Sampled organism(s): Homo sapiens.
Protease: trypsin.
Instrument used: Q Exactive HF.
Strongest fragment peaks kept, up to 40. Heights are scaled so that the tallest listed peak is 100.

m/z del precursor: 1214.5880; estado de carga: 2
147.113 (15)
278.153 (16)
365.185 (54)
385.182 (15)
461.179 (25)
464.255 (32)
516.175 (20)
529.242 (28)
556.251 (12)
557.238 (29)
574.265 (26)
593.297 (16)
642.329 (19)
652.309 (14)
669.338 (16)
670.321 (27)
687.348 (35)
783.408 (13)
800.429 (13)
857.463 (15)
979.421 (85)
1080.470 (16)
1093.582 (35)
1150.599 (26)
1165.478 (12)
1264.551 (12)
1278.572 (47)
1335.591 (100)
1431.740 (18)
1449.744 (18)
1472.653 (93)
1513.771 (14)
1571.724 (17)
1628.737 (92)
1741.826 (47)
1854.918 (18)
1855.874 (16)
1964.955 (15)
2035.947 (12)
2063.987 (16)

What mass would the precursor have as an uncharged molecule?
Using (m/z − 1.00728) × 2, the mass is 2427.161 Da.

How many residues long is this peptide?
The peptide has 23 residues.

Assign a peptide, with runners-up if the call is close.
#1 AGSNMLLIGVHGPTTPC[Carbamidomethyl]EEVSMK (very high)

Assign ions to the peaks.
y_12+ = 1335.591 | y_13+ = 1472.653 | y_15+ = 1628.737 | y_8+ = 979.421 | y_3+ = 365.185 | y_16+ = 1741.826 | y_11+ = 1278.572 | b_7+ = 687.348 | b_11+ = 1093.582 | y_4+ = 464.255 | b_6-NH3+ = 557.238 | b_7-NH3+ = 670.321 | b_12+ = 1150.599 | b_6+ = 574.265 | b_5+ = 461.179 | internal-PC[Carbamidomethyl]EE = 516.175 | y_17+ = 1854.918 | b_15+ = 1449.744 | b_15-H2O+ = 1431.740 | y_14+ = 1571.724 | y_2+ = 278.153 | y_5+ = 593.297 | b_20+ = 2063.987 | y_9+ = 1080.470 | b_7-H2O+ = 669.338 | b_9+ = 857.463 | y_1+ = 147.113 | b_8-NH3+ = 783.408 | b_8+ = 800.429 | b_6-H2O+ = 556.251

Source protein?
Filamin-B (FLNB, O75369), residues 2540 to 2562.

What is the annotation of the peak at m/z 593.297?
The peak at m/z 593.297 is the ion y_5+, which here means the last 5 residues (EVSMK), charge 1+.

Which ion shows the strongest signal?
That's y_12+ at m/z 1335.591, in other words the last 12 residues (GPTTPCEEVSMK), charge 1+.